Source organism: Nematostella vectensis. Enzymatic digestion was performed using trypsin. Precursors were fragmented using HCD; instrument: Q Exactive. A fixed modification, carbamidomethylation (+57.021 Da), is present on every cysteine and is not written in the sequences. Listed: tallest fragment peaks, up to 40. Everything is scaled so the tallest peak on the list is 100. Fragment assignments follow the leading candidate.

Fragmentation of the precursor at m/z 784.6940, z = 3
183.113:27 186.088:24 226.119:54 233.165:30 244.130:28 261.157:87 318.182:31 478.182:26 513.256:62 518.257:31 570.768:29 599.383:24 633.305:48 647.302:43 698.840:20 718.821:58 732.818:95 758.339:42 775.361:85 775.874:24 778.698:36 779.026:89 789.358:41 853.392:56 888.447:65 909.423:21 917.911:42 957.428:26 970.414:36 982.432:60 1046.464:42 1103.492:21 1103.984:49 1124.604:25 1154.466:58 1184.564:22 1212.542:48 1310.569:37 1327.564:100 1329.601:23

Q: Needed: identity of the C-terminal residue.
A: Residue: lysine (K).

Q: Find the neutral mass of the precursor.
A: Mass (neutral) 2351.060 Da, computed as (m/z − 1.00728) × 3.

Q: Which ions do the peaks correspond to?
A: 261.16 is y2+ +NK; 518.26 is y4+ +EQ; 647.30 is y5+ +E; 775.36 is y6+ +Q; 888.45 is y7+ +L; 513.26 is y8++ +H; 570.77 is y9++ +D; 970.41 is b8+; 1212.54 is b10+ +LE; 1327.56 is b11+ +D; 732.82 is b12++ +H; 789.36 is b13++ +L; 853.39 is b14++ +Q; 917.91 is b15++ +E; 982.43 is b16++ +E; 1046.46 is b17++ +Q; 1103.49 is b18++ +N; 244.13 is y2-NH3+; 758.34 is y6-NH3+; 183.11 is a2+; 778.70 is prec-H2O+++; 779.03 is prec-NH3+++; 1103.98 is b18++ M+1

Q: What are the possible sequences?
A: {"[-17.0265]-QVEDERTELEDHLQEEQNK": "near certain"}

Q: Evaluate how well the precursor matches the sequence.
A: With a calculated m/z of 784.6911, the error comes to +3.8 ppm.